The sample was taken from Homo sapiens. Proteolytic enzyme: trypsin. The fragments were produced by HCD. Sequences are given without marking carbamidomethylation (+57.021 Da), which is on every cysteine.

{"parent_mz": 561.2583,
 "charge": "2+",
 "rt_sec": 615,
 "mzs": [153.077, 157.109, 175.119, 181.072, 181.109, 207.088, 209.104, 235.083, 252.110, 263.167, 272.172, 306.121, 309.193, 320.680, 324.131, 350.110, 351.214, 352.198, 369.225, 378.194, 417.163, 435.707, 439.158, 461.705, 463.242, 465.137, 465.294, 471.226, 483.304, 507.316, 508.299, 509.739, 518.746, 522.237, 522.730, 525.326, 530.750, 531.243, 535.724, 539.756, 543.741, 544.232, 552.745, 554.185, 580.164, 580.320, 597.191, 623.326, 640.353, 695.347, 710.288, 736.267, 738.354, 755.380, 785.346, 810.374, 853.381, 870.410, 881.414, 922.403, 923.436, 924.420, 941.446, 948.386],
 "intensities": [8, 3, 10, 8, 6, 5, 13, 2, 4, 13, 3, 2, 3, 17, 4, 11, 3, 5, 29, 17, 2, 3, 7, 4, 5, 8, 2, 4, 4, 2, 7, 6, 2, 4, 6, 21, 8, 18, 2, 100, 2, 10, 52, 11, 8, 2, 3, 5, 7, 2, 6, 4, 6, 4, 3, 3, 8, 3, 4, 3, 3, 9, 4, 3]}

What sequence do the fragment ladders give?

Neutral mass 1120.502 Da (precursor m/z 561.2583, 2+).

y series, read from the C-terminus, starting from water plus a proton (19.018):
y1 175.119: +156.101 = R
y2 272.172: +97.053 = P
y3 369.225: +97.053 = P
y4 525.326: +156.101 = R
y5 640.353: +115.027 = D
y6 755.380: +115.027 = D
y7 870.410: +115.030 = D
y8 941.446: +71.036 = A
The gap from the last y ion to the whole peptide (MH+) is 180.06, which corresponds to H with the terminal +43.01

Beginning at a proton (1.007), read the b ions from the N-terminus:
b1 181.072: +180.065 = H with the terminal +43.01
b2 252.110: +71.038 = A
b 597.191: +345.081 = an unread stretch

Result: [Carbamyl]-HADDDRPPR, 1120.501 Da (calculated).

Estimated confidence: very high, 99%
Explained peaks: 153.077 (a1+) | 157.109 (y1-H2O+) | 175.119 (y1+) | 181.072 (b1+) | 252.110 (b2+) | 263.167 (y4++) | 272.172 (y2+) | 320.680 (y5++) | 351.214 (y3-H2O+) | 352.198 (y3-NH3+) | 369.225 (y3+) | 378.194 (y6++) | 417.163 (b7-NH3++) | 435.707 (y7++) | 471.226 (y8++) | 507.316 (y4-H2O+) | 508.299 (y4-NH3+) | 525.326 (y4+) | 552.745 (precursor-NH3++) | 597.191 (b5+) | 623.326 (y5-NH3+) | 640.353 (y5+) | 736.267 (b6-NH3+) | 738.354 (y6-NH3+) | 755.380 (y6+) | 853.381 (y7-NH3+) | 870.410 (y7+) | 923.436 (y8-H2O+) | 924.420 (y8-NH3+) | 941.446 (y8+)